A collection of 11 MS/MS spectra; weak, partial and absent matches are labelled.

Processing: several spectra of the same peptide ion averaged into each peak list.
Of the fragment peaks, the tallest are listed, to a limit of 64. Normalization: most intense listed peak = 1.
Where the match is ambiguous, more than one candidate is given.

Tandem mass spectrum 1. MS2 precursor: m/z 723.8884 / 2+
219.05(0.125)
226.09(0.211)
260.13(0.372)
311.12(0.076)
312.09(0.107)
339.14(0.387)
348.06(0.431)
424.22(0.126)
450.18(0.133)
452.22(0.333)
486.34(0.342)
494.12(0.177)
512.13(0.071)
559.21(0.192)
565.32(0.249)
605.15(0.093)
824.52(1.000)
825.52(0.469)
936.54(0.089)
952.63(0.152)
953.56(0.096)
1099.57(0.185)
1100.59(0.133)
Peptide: (+42.01)-SAM(+15.99)M(+15.99)QPQIILLK (prob. 90%)
Identified fragments:
219.05(0.125) [?]
226.09(0.211) [?]
260.13(0.372) [y_2]
311.12(0.076) [?]
312.09(0.107) [?]
339.14(0.387) [?]
348.06(0.431) [b_3]
424.22(0.126) [?]
450.18(0.133) [?]
452.22(0.333) [?]
486.34(0.342) [y_4]
494.12(0.177) [?]
512.13(0.071) [?]
559.21(0.192) [?]
565.32(0.249) [?]
605.15(0.093) [b_5-H2O]
824.52(1.000) [y_7]
825.52(0.469) [y_7 isotope]
936.54(0.089) [?]
952.63(0.152) [y_8]
953.56(0.096) [y_8 isotope]
1099.57(0.185) [y_9]
1100.59(0.133) [y_9 isotope]

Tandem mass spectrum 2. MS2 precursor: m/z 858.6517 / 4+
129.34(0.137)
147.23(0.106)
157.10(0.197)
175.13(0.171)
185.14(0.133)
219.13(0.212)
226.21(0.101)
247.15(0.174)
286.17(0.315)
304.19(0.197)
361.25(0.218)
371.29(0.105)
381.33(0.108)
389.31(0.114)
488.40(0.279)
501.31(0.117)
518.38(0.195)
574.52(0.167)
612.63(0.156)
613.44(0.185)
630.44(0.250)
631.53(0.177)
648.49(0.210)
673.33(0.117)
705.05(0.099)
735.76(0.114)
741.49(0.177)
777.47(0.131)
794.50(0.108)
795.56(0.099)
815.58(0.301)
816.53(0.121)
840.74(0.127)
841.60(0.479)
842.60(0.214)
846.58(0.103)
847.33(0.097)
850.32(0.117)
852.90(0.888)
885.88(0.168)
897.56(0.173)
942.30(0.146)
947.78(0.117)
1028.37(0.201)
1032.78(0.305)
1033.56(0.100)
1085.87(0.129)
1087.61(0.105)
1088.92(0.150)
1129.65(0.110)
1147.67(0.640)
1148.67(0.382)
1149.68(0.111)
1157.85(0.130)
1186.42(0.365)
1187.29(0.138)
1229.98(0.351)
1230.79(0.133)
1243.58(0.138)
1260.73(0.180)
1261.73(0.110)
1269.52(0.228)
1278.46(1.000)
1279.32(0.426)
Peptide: SSEINVM(+15.99)VPSGGSDGDWVEHALPQ(+0.98)QYIHSFK (prob. 50%) or SSEINVM(+15.99)VPSGGSDGDWVEHALPQQ(+0.98)YIHSFK (prob. 45%)
The doubt is over which residue is modified.
Identified fragments (best match):
129.34(0.137) [?]
147.23(0.106) [y_1]
157.10(0.197) [b_2-H2O]
175.13(0.171) [b_2]
185.14(0.133) [?]
219.13(0.212) [?]
226.21(0.101) [?]
247.15(0.174) [?]
286.17(0.315) [b_3-H2O]
304.19(0.197) [b_3]
361.25(0.218) [?]
371.29(0.105) [?]
381.33(0.108) [y_3]
389.31(0.114) [a_4 or b_7++]
488.40(0.279) [?]
501.31(0.117) [y_4-NH3]
518.38(0.195) [y_4]
574.52(0.167) [?]
612.63(0.156) [?]
613.44(0.185) [y_5-H2O or b_6-NH3]
630.44(0.250) [b_6]
631.53(0.177) [?]
648.49(0.210) [?]
673.33(0.117) [?]
705.05(0.099) [?]
735.76(0.114) [?]
741.49(0.177) [?]
777.47(0.131) [b_7]
794.50(0.108) [y_6]
795.56(0.099) [?]
815.58(0.301) [?]
816.53(0.121) [?]
840.74(0.127) [?]
841.60(0.479) [?]
842.60(0.214) [?]
846.58(0.103) [?]
847.33(0.097) [?]
850.32(0.117) [?]
852.90(0.888) [y_23+++]
885.88(0.168) [?]
897.56(0.173) [?]
942.30(0.146) [?]
947.78(0.117) [?]
1028.37(0.201) [?]
1032.78(0.305) [?]
1033.56(0.100) [?]
1085.87(0.129) [?]
1087.61(0.105) [?]
1088.92(0.150) [?]
1129.65(0.110) [y_19++]
1147.67(0.640) [?]
1148.67(0.382) [y_9]
1149.68(0.111) [y_9 isotope]
1157.85(0.130) [?]
1186.42(0.365) [y_21++]
1187.29(0.138) [?]
1229.98(0.351) [y_22++]
1230.79(0.133) [?]
1243.58(0.138) [?]
1260.73(0.180) [?]
1261.73(0.110) [?]
1269.52(0.228) [?]
1278.46(1.000) [y_23++]
1279.32(0.426) [?]

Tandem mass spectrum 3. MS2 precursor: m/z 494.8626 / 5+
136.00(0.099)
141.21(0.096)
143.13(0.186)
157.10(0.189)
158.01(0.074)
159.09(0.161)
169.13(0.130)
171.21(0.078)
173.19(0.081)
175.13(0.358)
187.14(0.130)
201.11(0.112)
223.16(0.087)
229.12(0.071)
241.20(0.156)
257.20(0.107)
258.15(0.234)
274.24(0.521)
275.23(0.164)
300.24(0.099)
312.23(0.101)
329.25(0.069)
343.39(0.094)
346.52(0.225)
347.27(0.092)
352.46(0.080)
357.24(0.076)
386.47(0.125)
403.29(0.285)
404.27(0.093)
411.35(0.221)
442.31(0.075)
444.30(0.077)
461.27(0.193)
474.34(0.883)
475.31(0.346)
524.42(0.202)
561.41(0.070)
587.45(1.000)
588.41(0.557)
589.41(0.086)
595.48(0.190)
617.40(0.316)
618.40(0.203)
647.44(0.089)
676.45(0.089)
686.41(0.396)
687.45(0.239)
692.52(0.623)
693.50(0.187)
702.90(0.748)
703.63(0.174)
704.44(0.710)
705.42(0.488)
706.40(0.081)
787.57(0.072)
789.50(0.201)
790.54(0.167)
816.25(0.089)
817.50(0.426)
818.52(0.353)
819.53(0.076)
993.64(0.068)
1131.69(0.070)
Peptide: VALDAAEGLSYLHHDSVPAIVHR (prob. 90%)
Identified fragments:
136.00(0.099) [?]
141.21(0.096) [?]
143.13(0.186) [?]
157.10(0.189) [?]
158.01(0.074) [?]
159.09(0.161) [?]
169.13(0.130) [?]
171.21(0.078) [b_2]
173.19(0.081) [?]
175.13(0.358) [y_1]
187.14(0.130) [?]
201.11(0.112) [?]
223.16(0.087) [?]
229.12(0.071) [?]
241.20(0.156) [?]
257.20(0.107) [?]
258.15(0.234) [?]
274.24(0.521) [?]
275.23(0.164) [?]
300.24(0.099) [?]
312.23(0.101) [y_2]
329.25(0.069) [?]
343.39(0.094) [?]
346.52(0.225) [?]
347.27(0.092) [?]
352.46(0.080) [?]
357.24(0.076) [?]
386.47(0.125) [?]
403.29(0.285) [?]
404.27(0.093) [?]
411.35(0.221) [y_3]
442.31(0.075) [a_5]
444.30(0.077) [?]
461.27(0.193) [y_12+++]
474.34(0.883) [?]
475.31(0.346) [?]
524.42(0.202) [y_4]
561.41(0.070) [?]
587.45(1.000) [?]
588.41(0.557) [?]
589.41(0.086) [?]
595.48(0.190) [y_5]
617.40(0.316) [?]
618.40(0.203) [?]
647.44(0.089) [?]
676.45(0.089) [?]
686.41(0.396) [?]
687.45(0.239) [?]
692.52(0.623) [y_6]
693.50(0.187) [y_6 isotope]
702.90(0.748) [?]
703.63(0.174) [?]
704.44(0.710) [?]
705.42(0.488) [?]
706.40(0.081) [?]
787.57(0.072) [?]
789.50(0.201) [?]
790.54(0.167) [?]
816.25(0.089) [y_14++]
817.50(0.426) [?]
818.52(0.353) [?]
819.53(0.076) [?]
993.64(0.068) [y_9]
1131.69(0.070) [?]

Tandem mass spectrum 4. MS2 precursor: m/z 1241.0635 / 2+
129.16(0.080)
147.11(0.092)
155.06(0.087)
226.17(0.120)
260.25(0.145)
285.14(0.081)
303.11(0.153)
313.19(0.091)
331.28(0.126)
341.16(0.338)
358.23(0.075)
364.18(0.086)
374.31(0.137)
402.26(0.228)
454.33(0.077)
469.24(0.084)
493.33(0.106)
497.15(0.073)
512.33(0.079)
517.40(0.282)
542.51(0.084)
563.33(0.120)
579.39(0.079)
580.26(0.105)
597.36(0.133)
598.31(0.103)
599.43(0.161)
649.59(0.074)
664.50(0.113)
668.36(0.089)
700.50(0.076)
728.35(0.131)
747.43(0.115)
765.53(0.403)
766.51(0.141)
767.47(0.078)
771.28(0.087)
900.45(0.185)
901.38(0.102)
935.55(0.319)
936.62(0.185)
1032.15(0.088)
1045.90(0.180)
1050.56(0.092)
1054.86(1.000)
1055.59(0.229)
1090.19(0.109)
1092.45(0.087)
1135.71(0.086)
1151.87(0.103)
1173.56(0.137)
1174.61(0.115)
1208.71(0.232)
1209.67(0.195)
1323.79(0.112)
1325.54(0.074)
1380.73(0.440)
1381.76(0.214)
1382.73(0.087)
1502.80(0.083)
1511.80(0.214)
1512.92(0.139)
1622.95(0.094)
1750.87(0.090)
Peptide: STNAPGADQQMGDGTDGITFDAALK (prob. 99%)
Identified fragments:
129.16(0.080) [y_1-H2O]
147.11(0.092) [y_1]
155.06(0.087) [?]
226.17(0.120) [?]
260.25(0.145) [y_2]
285.14(0.081) [b_3-H2O]
303.11(0.153) [b_3]
313.19(0.091) [?]
331.28(0.126) [y_3]
341.16(0.338) [?]
358.23(0.075) [?]
364.18(0.086) [?]
374.31(0.137) [b_4]
402.26(0.228) [y_4]
454.33(0.077) [b_5-NH3]
469.24(0.084) [?]
493.33(0.106) [?]
497.15(0.073) [?]
512.33(0.079) [?]
517.40(0.282) [y_5]
542.51(0.084) [?]
563.33(0.120) [?]
579.39(0.079) [?]
580.26(0.105) [?]
597.36(0.133) [?]
598.31(0.103) [?]
599.43(0.161) [b_7]
649.59(0.074) [?]
664.50(0.113) [y_6]
668.36(0.089) [?]
700.50(0.076) [?]
728.35(0.131) [?]
747.43(0.115) [y_7-H2O or y_15-H2O++]
765.53(0.403) [y_7]
766.51(0.141) [y_7 isotope]
767.47(0.078) [?]
771.28(0.087) [?]
900.45(0.185) [?]
901.38(0.102) [?]
935.55(0.319) [y_9]
936.62(0.185) [y_9 isotope]
1032.15(0.088) [?]
1045.90(0.180) [?]
1050.56(0.092) [y_10]
1054.86(1.000) [y_21++]
1055.59(0.229) [?]
1090.19(0.109) [y_22++]
1092.45(0.087) [?]
1135.71(0.086) [?]
1151.87(0.103) [?]
1173.56(0.137) [?]
1174.61(0.115) [?]
1208.71(0.232) [y_12]
1209.67(0.195) [y_12 isotope]
1323.79(0.112) [y_13]
1325.54(0.074) [?]
1380.73(0.440) [y_14]
1381.76(0.214) [y_14 isotope]
1382.73(0.087) [?]
1502.80(0.083) [?]
1511.80(0.214) [y_15]
1512.92(0.139) [y_15 isotope]
1622.95(0.094) [?]
1750.87(0.090) [y_17-NH3]

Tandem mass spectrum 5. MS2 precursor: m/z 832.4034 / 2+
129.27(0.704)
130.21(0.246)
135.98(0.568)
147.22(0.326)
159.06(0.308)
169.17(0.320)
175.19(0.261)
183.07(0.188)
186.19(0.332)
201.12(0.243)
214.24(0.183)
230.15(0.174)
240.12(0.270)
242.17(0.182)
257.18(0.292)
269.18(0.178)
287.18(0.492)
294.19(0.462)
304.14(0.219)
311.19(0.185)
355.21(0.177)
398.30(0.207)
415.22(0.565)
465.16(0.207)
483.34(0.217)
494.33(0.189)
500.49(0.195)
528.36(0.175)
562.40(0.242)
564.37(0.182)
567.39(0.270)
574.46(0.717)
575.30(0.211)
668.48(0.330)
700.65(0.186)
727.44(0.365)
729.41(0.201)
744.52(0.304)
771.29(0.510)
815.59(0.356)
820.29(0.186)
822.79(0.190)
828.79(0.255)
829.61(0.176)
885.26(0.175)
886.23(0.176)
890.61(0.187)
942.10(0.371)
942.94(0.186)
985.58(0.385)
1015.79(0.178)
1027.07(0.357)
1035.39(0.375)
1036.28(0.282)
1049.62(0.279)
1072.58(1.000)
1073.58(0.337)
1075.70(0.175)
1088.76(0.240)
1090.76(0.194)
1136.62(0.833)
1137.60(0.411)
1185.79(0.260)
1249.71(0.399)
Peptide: TGQQISSM(+15.99)FTSSVFK (prob. 99%)
Identified fragments:
129.27(0.704) [y_1-H2O]
130.21(0.246) [?]
135.98(0.568) [?]
147.22(0.326) [y_1]
159.06(0.308) [b_2]
169.17(0.320) [?]
175.19(0.261) [?]
183.07(0.188) [?]
186.19(0.332) [?]
201.12(0.243) [?]
214.24(0.183) [?]
230.15(0.174) [?]
240.12(0.270) [?]
242.17(0.182) [?]
257.18(0.292) [?]
269.18(0.178) [b_3-H2O]
287.18(0.492) [b_3]
294.19(0.462) [y_2]
304.14(0.219) [?]
311.19(0.185) [?]
355.21(0.177) [?]
398.30(0.207) [b_4-NH3]
415.22(0.565) [b_4]
465.16(0.207) [?]
483.34(0.217) [?]
494.33(0.189) [?]
500.49(0.195) [?]
528.36(0.175) [b_5]
562.40(0.242) [?]
564.37(0.182) [?]
567.39(0.270) [y_5]
574.46(0.717) [?]
575.30(0.211) [?]
668.48(0.330) [y_6]
700.65(0.186) [?]
727.44(0.365) [?]
729.41(0.201) [?]
744.52(0.304) [?]
771.29(0.510) [?]
815.59(0.356) [y_7]
820.29(0.186) [?]
822.79(0.190) [?]
828.79(0.255) [?]
829.61(0.176) [?]
885.26(0.175) [?]
886.23(0.176) [?]
890.61(0.187) [?]
942.10(0.371) [?]
942.94(0.186) [?]
985.58(0.385) [?]
1015.79(0.178) [?]
1027.07(0.357) [?]
1035.39(0.375) [?]
1036.28(0.282) [?]
1049.62(0.279) [y_9]
1072.58(1.000) [?]
1073.58(0.337) [?]
1075.70(0.175) [?]
1088.76(0.240) [?]
1090.76(0.194) [?]
1136.62(0.833) [y_10]
1137.60(0.411) [y_10 isotope]
1185.79(0.260) [?]
1249.71(0.399) [y_11]

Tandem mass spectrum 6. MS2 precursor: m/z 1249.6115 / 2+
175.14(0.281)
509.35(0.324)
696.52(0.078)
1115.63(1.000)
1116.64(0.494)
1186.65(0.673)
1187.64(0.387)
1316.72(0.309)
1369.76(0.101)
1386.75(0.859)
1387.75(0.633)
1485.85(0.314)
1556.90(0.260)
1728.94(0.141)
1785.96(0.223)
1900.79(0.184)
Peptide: VLNTVAN(+0.98)GGDAVAEAGPASWDEVVR (prob. 90%)
Identified fragments:
175.14(0.281) [y_1]
509.35(0.324) [b_5-H2O]
696.52(0.078) [b_7-NH3]
1115.63(1.000) [y_10]
1116.64(0.494) [y_10 isotope]
1186.65(0.673) [y_11]
1187.64(0.387) [y_11 isotope]
1316.72(0.309) [?]
1369.76(0.101) [y_13-NH3]
1386.75(0.859) [y_13]
1387.75(0.633) [y_13 isotope]
1485.85(0.314) [y_14]
1556.90(0.260) [y_15]
1728.94(0.141) [y_17]
1785.96(0.223) [y_18]
1900.79(0.184) [y_19]

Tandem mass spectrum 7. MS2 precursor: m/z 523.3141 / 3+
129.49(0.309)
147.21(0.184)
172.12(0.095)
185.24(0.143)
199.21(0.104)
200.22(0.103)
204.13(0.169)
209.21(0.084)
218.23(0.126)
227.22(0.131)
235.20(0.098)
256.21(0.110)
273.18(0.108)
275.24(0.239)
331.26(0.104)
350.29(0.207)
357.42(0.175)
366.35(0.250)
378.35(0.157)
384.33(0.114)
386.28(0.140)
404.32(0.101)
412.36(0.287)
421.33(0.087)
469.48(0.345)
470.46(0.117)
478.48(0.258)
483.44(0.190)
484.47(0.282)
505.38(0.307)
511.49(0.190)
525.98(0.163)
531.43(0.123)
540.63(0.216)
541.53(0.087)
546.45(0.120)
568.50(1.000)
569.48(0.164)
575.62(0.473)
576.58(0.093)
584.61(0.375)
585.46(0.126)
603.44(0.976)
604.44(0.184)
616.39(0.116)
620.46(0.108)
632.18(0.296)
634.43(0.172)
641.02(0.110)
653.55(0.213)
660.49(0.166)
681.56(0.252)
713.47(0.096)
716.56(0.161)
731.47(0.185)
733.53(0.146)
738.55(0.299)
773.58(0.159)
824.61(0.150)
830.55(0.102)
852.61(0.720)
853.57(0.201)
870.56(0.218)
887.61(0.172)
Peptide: RVGVVGLGNIGSQIAK (prob. 99%)
Identified fragments:
129.49(0.309) [?]
147.21(0.184) [y_1]
172.12(0.095) [?]
185.24(0.143) [?]
199.21(0.104) [?]
200.22(0.103) [?]
204.13(0.169) [?]
209.21(0.084) [?]
218.23(0.126) [y_2]
227.22(0.131) [?]
235.20(0.098) [?]
256.21(0.110) [b_2 or b_5++]
273.18(0.108) [?]
275.24(0.239) [?]
331.26(0.104) [y_3]
350.29(0.207) [?]
357.42(0.175) [?]
366.35(0.250) [?]
378.35(0.157) [?]
384.33(0.114) [a_4]
386.28(0.140) [?]
404.32(0.101) [?]
412.36(0.287) [b_4]
421.33(0.087) [?]
469.48(0.345) [?]
470.46(0.117) [?]
478.48(0.258) [?]
483.44(0.190) [b_10++ or a_5]
484.47(0.282) [?]
505.38(0.307) [?]
511.49(0.190) [b_5]
525.98(0.163) [?]
531.43(0.123) [?]
540.63(0.216) [?]
541.53(0.087) [?]
546.45(0.120) [y_5]
568.50(1.000) [b_6]
569.48(0.164) [b_6 isotope]
575.62(0.473) [?]
576.58(0.093) [?]
584.61(0.375) [?]
585.46(0.126) [?]
603.44(0.976) [y_6]
604.44(0.184) [y_6 isotope]
616.39(0.116) [?]
620.46(0.108) [?]
632.18(0.296) [?]
634.43(0.172) [?]
641.02(0.110) [?]
653.55(0.213) [a_7]
660.49(0.166) [?]
681.56(0.252) [b_7]
713.47(0.096) [?]
716.56(0.161) [y_7]
731.47(0.185) [?]
733.53(0.146) [?]
738.55(0.299) [b_8]
773.58(0.159) [?]
824.61(0.150) [?]
830.55(0.102) [y_8]
852.61(0.720) [b_9]
853.57(0.201) [b_9 isotope]
870.56(0.218) [?]
887.61(0.172) [y_9]

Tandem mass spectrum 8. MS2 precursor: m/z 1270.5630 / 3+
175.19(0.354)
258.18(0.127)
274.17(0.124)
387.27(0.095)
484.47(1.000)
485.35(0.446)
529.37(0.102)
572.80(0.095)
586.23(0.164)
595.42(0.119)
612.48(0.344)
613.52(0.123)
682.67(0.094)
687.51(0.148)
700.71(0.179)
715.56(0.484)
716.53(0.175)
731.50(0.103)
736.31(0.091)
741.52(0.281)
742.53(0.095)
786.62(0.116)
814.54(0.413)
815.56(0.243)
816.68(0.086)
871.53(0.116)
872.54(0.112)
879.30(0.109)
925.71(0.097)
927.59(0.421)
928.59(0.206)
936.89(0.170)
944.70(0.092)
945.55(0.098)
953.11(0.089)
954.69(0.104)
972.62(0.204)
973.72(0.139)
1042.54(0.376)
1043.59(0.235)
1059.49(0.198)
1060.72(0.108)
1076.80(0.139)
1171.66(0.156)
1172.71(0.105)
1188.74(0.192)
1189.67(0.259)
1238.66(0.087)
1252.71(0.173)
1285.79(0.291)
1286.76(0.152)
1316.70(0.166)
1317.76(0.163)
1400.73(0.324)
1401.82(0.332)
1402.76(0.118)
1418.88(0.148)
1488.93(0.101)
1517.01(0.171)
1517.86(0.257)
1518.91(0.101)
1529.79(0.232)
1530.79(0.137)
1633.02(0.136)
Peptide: RGLTTGEVGTSEQ(+0.98)TVDEEN(+0.98)FQEDNEDGEEQPLVR (prob. 30%) or RGLTTGEVGTSEQ(+0.98)TVDEENFQEDN(+0.98)EDGEEQPLVR (prob. 25%) or RGLTTGEVGTSEQ(+0.98)TVDEENFQ(+0.98)EDNEDGEEQPLVR (prob. 20%) or RGLTTGEVGTSEQTVDEEN(+0.98)FQEDN(+0.98)EDGEEQPLVR (prob. 5%)
The doubt is over which residue is modified.
Identified fragments (best match):
175.19(0.354) [y_1]
258.18(0.127) [?]
274.17(0.124) [y_2]
387.27(0.095) [y_3]
484.47(1.000) [y_4]
485.35(0.446) [y_4 isotope]
529.37(0.102) [b_5]
572.80(0.095) [?]
586.23(0.164) [?]
595.42(0.119) [?]
612.48(0.344) [y_5]
613.52(0.123) [y_5 isotope]
682.67(0.094) [?]
687.51(0.148) [a_7]
700.71(0.179) [?]
715.56(0.484) [b_7]
716.53(0.175) [b_7 isotope]
731.50(0.103) [?]
736.31(0.091) [?]
741.52(0.281) [y_6]
742.53(0.095) [y_6 isotope]
786.62(0.116) [?]
814.54(0.413) [b_8]
815.56(0.243) [b_8 isotope]
816.68(0.086) [?]
871.53(0.116) [b_9]
872.54(0.112) [?]
879.30(0.109) [?]
925.71(0.097) [?]
927.59(0.421) [y_8]
928.59(0.206) [y_8 isotope]
936.89(0.170) [?]
944.70(0.092) [?]
945.55(0.098) [?]
953.11(0.089) [?]
954.69(0.104) [b_10-H2O]
972.62(0.204) [b_10]
973.72(0.139) [b_10 isotope]
1042.54(0.376) [y_9]
1043.59(0.235) [y_9 isotope]
1059.49(0.198) [b_11]
1060.72(0.108) [?]
1076.80(0.139) [?]
1171.66(0.156) [y_10]
1172.71(0.105) [y_10 isotope]
1188.74(0.192) [b_12]
1189.67(0.259) [?]
1238.66(0.087) [?]
1252.71(0.173) [?]
1285.79(0.291) [y_11]
1286.76(0.152) [y_11 isotope]
1316.70(0.166) [?]
1317.76(0.163) [?]
1400.73(0.324) [y_12]
1401.82(0.332) [b_14-NH3]
1402.76(0.118) [b_14-NH3 isotope]
1418.88(0.148) [b_14]
1488.93(0.101) [?]
1517.01(0.171) [?]
1517.86(0.257) [b_15]
1518.91(0.101) [b_15 isotope]
1529.79(0.232) [y_13]
1530.79(0.137) [y_13 isotope]
1633.02(0.136) [?]

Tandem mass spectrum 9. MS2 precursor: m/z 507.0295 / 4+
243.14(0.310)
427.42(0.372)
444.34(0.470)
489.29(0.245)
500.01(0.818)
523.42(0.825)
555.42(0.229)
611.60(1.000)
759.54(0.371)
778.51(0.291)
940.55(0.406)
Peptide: RMRPPLPTHYFGNAVIR (prob. 60%)
Identified fragments:
243.14(0.310) [?]
427.42(0.372) [?]
444.34(0.470) [b_3]
489.29(0.245) [?]
500.01(0.818) [?]
523.42(0.825) [b_13+++ or b_4-H2O]
555.42(0.229) [y_5-NH3]
611.60(1.000) [?]
759.54(0.371) [?]
778.51(0.291) [?]
940.55(0.406) [?]

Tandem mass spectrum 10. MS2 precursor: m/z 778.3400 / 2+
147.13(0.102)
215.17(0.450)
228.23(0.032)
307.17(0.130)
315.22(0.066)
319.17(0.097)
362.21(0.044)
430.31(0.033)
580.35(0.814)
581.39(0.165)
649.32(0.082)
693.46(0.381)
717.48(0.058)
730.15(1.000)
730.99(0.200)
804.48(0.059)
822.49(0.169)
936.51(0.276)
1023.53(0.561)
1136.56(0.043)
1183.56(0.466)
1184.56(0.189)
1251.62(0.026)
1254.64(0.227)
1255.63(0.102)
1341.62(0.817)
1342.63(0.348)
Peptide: TISAC(+57.02)SNEISEGC(+57.02)K (prob. 99%)
Identified fragments:
147.13(0.102) [y_1]
215.17(0.450) [b_2]
228.23(0.032) [?]
307.17(0.130) [y_2]
315.22(0.066) [?]
319.17(0.097) [?]
362.21(0.044) [?]
430.31(0.033) [?]
580.35(0.814) [y_5]
581.39(0.165) [y_5 isotope]
649.32(0.082) [?]
693.46(0.381) [y_6]
717.48(0.058) [b_7-NH3]
730.15(1.000) [?]
730.99(0.200) [?]
804.48(0.059) [y_7-H2O]
822.49(0.169) [y_7]
936.51(0.276) [y_8]
1023.53(0.561) [y_9]
1136.56(0.043) [?]
1183.56(0.466) [y_10]
1184.56(0.189) [y_10 isotope]
1251.62(0.026) [?]
1254.64(0.227) [y_11]
1255.63(0.102) [y_11 isotope]
1341.62(0.817) [y_12]
1342.63(0.348) [y_12 isotope]

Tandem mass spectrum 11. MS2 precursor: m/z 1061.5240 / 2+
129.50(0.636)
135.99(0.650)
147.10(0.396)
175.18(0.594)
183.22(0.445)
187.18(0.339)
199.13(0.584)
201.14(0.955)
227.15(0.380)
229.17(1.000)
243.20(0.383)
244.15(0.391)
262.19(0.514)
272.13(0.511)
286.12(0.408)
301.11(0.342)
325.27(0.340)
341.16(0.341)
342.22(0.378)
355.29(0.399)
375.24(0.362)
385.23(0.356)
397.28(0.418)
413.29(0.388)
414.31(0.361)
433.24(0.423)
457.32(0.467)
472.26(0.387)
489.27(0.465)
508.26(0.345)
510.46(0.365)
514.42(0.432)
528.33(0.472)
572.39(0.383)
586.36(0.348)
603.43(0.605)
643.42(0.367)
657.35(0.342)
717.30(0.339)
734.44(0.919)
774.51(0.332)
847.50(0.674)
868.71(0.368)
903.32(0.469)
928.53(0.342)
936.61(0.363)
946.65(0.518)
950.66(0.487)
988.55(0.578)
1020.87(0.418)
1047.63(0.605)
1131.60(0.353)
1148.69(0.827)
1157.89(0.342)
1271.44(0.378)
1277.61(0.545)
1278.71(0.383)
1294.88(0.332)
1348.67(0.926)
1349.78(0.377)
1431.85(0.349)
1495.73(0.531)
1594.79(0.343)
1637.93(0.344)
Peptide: VEIDGLM(+15.99)AETTVIMNNLDK (prob. 99%)
Identified fragments:
129.50(0.636) [?]
135.99(0.650) [?]
147.10(0.396) [y_1]
175.18(0.594) [?]
183.22(0.445) [?]
187.18(0.339) [?]
199.13(0.584) [?]
201.14(0.955) [a_2]
227.15(0.380) [?]
229.17(1.000) [b_2]
243.20(0.383) [?]
244.15(0.391) [?]
262.19(0.514) [y_2]
272.13(0.511) [?]
286.12(0.408) [?]
301.11(0.342) [?]
325.27(0.340) [?]
341.16(0.341) [?]
342.22(0.378) [b_3]
355.29(0.399) [?]
375.24(0.362) [y_3]
385.23(0.356) [?]
397.28(0.418) [?]
413.29(0.388) [?]
414.31(0.361) [?]
433.24(0.423) [?]
457.32(0.467) [b_4]
472.26(0.387) [?]
489.27(0.465) [y_4]
508.26(0.345) [?]
510.46(0.365) [?]
514.42(0.432) [b_5]
528.33(0.472) [?]
572.39(0.383) [?]
586.36(0.348) [?]
603.43(0.605) [y_5]
643.42(0.367) [?]
657.35(0.342) [?]
717.30(0.339) [?]
734.44(0.919) [y_6]
774.51(0.332) [b_7]
847.50(0.674) [y_7]
868.71(0.368) [?]
903.32(0.469) [?]
928.53(0.342) [?]
936.61(0.363) [?]
946.65(0.518) [y_8]
950.66(0.487) [?]
988.55(0.578) [?]
1020.87(0.418) [?]
1047.63(0.605) [y_9]
1131.60(0.353) [?]
1148.69(0.827) [y_10]
1157.89(0.342) [?]
1271.44(0.378) [?]
1277.61(0.545) [y_11]
1278.71(0.383) [y_11 isotope]
1294.88(0.332) [?]
1348.67(0.926) [y_12]
1349.78(0.377) [y_12 isotope]
1431.85(0.349) [?]
1495.73(0.531) [y_13]
1594.79(0.343) [?]
1637.93(0.344) [?]

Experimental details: The sample under study is from Zea mays. Dissociation method: HCD. Fragment m/z values are accurate only to about 0.5.